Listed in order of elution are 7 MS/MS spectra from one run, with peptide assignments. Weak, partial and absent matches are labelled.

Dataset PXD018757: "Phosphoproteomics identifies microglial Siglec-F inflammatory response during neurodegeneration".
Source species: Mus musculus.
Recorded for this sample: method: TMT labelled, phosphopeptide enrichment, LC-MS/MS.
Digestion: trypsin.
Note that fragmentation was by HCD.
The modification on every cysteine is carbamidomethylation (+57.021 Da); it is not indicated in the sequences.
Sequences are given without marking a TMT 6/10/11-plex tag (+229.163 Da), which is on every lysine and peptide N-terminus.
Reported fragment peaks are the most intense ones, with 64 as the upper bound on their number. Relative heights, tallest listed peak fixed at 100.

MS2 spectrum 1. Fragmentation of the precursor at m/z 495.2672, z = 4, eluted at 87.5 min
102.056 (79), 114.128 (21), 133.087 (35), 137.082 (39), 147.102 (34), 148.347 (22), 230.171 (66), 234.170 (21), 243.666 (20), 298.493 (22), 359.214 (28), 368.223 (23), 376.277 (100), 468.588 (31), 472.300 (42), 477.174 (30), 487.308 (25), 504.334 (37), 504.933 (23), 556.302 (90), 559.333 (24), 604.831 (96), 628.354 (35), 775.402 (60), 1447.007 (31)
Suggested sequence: ELSSEPRT(ph)PPAQK
Est. probability: 95%
Other possibilities: none found
Ions assigned:
376.277: y1
604.831: b9-H3PO4++
556.302: b8-H3PO4++
102.056: imm E
230.171: intact tag
775.402: b5
472.300: b2
504.334: y2
628.354: b4-H2O
359.214: b1
487.308: y2-NH3
559.333: b3

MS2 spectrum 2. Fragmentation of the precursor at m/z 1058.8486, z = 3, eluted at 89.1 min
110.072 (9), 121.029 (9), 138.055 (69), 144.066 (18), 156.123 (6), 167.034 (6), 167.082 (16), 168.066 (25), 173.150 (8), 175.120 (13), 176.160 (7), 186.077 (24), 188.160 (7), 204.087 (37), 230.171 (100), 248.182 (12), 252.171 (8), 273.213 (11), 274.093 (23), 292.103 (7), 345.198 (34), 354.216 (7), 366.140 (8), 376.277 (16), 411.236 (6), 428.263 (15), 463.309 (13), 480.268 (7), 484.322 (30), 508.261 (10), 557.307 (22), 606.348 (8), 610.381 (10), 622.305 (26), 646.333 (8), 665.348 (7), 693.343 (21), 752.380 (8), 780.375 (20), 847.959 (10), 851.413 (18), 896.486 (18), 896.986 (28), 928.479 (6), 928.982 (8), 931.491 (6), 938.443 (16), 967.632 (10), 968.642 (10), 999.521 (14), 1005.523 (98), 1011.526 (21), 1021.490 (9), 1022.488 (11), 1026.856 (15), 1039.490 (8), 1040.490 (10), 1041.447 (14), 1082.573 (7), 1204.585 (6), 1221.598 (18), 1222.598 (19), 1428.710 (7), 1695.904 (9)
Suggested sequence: DYNASASTIS(ph)PPSSM(ox)EEDKFSK
Est. probability: 95%
Other possibilities: none found
Ions assigned:
230.171: intact tag
345.198: b1
484.322: y4++
896.986: y12-CH4SO++ M+1
622.305: b3
693.343: b4
780.375: b5
1222.598: b10-H3PO4 M+1
896.486: y12-CH4SO++
1221.598: b10-H3PO4
851.413: b6
938.443: b7
376.277: y1
463.309: y2
1022.488: b8-H2O M+1
610.381: y3
968.642: y4 M+1
1040.490: b8 M+1
967.632: y4
508.261: b2
1021.490: b8-H2O
928.982: y12++ M+1
752.380: a5
1039.490: b8
665.348: a4
480.268: a2
928.479: y12++

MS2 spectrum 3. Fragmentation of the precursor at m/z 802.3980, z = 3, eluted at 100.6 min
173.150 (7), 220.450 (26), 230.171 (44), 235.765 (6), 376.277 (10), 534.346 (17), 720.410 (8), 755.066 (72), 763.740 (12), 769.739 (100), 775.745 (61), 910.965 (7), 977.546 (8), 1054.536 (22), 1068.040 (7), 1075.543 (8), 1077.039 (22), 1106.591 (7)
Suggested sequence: S(ph)TSFRQGPEESGLGEGTK
Est. probability: 40%
Other possibilities: STS(ph)FRQGPEESGLGEGTK 30%; ST(ph)SFRQGPEESGLGEGTK 20%
Ions assigned under the best match:
769.739: parent-H3PO4+++
230.171: intact tag
534.346: y3
376.277: y1
720.410: y5
977.546: y8
1106.591: y9
910.965: y15++

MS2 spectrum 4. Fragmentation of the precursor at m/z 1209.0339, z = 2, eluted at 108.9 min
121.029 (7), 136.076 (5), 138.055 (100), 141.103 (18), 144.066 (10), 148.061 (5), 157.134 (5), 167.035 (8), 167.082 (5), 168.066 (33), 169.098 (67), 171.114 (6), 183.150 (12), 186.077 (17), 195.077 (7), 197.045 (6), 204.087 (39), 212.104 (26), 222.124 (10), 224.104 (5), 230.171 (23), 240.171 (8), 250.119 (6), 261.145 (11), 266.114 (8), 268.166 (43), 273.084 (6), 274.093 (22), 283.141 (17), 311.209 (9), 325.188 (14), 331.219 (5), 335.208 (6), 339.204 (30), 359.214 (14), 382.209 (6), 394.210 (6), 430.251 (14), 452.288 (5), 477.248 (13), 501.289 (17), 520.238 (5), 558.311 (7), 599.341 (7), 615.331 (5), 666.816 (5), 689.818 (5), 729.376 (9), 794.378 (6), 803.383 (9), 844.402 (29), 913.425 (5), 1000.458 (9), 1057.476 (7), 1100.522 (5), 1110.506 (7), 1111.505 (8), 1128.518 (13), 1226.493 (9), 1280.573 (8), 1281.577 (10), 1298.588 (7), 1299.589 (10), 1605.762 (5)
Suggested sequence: EAAGGNDS(ph)SGATS(ph)PINPAVALE
Est. probability: 65%
Other possibilities: EAAGGNDSS(ph)GATS(ph)PINPAVALE 25%
Ions assigned under the best match:
844.402: b7
230.171: intact tag
501.289: b3
359.214: b1
430.251: b2
1128.518: b11-H3PO4
261.145: y2
1000.458: b9-H3PO4
1226.493: b11
729.376: b6
599.341: y6
1057.476: b10-H3PO4
558.311: b4
615.331: b5
148.061: y1
331.219: a1
913.425: b8-H3PO4

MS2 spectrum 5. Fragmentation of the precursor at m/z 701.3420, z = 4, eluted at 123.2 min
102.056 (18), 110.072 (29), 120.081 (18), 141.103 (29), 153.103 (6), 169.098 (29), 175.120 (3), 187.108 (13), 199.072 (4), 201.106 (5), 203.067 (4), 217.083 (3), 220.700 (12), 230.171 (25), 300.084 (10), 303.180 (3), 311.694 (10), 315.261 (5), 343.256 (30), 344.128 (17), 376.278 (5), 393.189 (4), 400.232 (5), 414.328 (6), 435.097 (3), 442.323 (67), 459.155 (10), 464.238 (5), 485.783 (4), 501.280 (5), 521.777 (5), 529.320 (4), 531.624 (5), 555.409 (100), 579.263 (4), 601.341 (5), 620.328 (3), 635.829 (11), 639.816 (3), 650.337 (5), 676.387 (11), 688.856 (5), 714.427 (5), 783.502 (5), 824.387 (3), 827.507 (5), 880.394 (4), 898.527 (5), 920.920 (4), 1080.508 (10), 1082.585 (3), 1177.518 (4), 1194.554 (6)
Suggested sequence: LVLPMDDSEPALNSLDDTRHS(ph)PA
Est. probability: 95%
Other possibilities: LVLPMDDSEPALNSLDDT(ph)RHSPA 5%
Ions assigned under the best match:
555.409: b3
442.323: b2
343.256: b1
110.072: imm H
169.098: y2-H2O
230.171: intact tag
102.056: imm E
344.128: internal PMD
187.108: y2
1080.508: y10-H3PO4
459.155: internal PMDD
1194.554: y11-H3PO4
414.328: a2
650.337: y6-H3PO4
315.261: a1
898.527: b6
783.502: b5
199.072: internal SE-H2O
880.394: y8-H3PO4
203.067: internal DS
393.189: y4-H3PO4
1082.585: b8-H2O
217.083: internal SE

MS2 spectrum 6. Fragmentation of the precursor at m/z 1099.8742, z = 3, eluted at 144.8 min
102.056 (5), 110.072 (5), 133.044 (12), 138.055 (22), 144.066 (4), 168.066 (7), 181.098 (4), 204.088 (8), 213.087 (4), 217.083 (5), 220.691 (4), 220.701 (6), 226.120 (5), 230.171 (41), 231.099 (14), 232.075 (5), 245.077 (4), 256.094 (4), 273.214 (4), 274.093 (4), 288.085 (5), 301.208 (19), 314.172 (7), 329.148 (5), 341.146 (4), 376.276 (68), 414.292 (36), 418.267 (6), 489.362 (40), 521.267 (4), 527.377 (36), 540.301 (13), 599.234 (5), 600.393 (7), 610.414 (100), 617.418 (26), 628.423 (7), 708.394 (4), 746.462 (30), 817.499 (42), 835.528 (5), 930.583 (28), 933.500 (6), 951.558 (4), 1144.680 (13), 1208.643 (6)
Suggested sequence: ALLT(ph)PQDEECADGDTEVDVIAEQLK
Est. probability: 99%
Other possibilities: none found
Ions assigned:
610.414: b4-H3PO4
376.276: y1
817.499: y5
230.171: intact tag
489.362: y2
414.292: b2
527.377: b3
746.462: y4
930.583: y6
617.418: y3
301.208: b1
231.099: internal TE
1144.680: y8
133.044: imm C(cam)
600.393: y3-NH3
314.172: internal VDV
1208.643: b9-H3PO4
933.500: b6
217.083: internal DT
226.120: internal PQ
102.056: imm E
835.528: b6-H3PO4
232.075: internal CA
288.085: internal DGD
599.234: internal PQDEE
329.148: internal AEQ
213.087: internal TE-H2O
708.394: b4
341.146: internal PQD
245.077: internal DE
273.214: a1

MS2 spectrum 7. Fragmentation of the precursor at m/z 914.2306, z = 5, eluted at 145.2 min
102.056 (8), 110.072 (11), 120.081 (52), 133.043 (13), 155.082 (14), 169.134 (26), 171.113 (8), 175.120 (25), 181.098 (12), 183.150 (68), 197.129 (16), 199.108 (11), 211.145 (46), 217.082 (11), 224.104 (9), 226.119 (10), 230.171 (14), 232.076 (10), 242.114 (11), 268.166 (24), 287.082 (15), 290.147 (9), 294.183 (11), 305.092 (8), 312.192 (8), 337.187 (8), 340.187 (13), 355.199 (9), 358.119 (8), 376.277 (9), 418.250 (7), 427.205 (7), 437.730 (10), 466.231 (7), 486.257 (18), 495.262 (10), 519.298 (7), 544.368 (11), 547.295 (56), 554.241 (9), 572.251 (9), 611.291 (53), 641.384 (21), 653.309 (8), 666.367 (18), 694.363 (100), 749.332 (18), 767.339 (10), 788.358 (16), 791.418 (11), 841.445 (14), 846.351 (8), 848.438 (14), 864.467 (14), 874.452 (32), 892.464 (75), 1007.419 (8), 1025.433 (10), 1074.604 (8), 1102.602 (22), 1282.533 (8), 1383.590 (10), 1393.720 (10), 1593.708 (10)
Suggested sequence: TSEFPTPLFSGPLEPVACGSVISEGSPLTEQEESS(ph)PSHDR
Est. probability: 70%
Other possibilities: TSEFPTPLFSGPLEPVACGSVISEGSPLTEQEES(ph)SPSHDR 20%
Ions assigned under the best match:
694.363: b4
892.464: b6
183.150: internal PL-CO
547.295: b3
611.291: y5
120.081: imm F
211.145: internal PL
874.452: b6-H2O
169.134: internal PV-CO
175.120: y1
268.166: internal GPL
1102.602: b8
666.367: a4
197.129: internal PV
287.082: internal CGS-H2O
864.467: a6
230.171: intact tag
155.082: internal GP
340.187: internal PLE
133.043: imm C(cam)
181.098: internal PT-H2O
294.183: internal TPL-H2O
791.418: b5
217.082: internal SE
242.114: internal SGP
110.072: imm H
199.108: internal PT
767.339: y7-H3PO4
1393.720: b11
1383.590: y12-H3PO4
232.076: internal AC
1593.708: y14-H3PO4
1025.433: y9-H3PO4
224.104: internal SGP-H2O
290.147: y2
355.199: internal SGPL
572.251: internal PVACGS
305.092: internal CGS
312.192: internal TPL
1282.533: y11-H3PO4
171.113: internal VA
846.351: y14++
102.056: imm E
1074.604: a8
418.250: b2
427.205: y3
519.298: a3